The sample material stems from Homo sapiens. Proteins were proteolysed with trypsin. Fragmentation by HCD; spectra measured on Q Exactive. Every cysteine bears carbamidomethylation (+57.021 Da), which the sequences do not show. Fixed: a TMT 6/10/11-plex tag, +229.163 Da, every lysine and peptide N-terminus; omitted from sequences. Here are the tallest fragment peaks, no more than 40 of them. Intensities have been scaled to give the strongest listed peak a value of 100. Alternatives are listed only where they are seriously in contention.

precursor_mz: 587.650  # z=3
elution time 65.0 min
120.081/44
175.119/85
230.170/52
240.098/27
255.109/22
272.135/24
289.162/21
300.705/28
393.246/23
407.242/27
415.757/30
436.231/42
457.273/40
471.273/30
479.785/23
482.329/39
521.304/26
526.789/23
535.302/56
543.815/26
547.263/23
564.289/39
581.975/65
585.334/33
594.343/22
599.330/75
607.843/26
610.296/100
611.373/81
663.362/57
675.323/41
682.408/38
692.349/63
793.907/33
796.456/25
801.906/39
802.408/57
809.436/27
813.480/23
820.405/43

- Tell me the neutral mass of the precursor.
  (m/z − 1.00728) × 3 = 1759.928 Da.

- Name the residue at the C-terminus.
  R, that is, arginine.

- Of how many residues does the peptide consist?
  A total of 12 residues.

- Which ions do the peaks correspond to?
  120.081 imm. F, 175.119 y1, 230.170 tag ion, 272.135 y2-NH3, 289.162 y2, 407.242 b5(2+), 436.231 y3, 471.273 b6(2+), 482.329 b2-NH3, 526.789 b7-NH3(2+), 535.302 b7(2+), 547.263 y4-NH3, 564.289 y4, 581.975 prec-NH3(3+), 599.330 b8(2+), 611.373 b3-NH3, 663.362 b9(2+), 675.323 y5-NH3, 682.408 b4-NH3, 692.349 y5, 793.907 b11(2+), 796.456 b5-NH3, 813.480 b5, 820.405 y6

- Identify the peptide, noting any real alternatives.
  LREANQQQQFNR (confidence 99%)

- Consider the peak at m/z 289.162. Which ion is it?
  The peak at m/z 289.162 belongs to y2, i.e. the last 2 residues (NR), charge 1+.

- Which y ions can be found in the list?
  y1, y2, y3, y4, y5 and y6.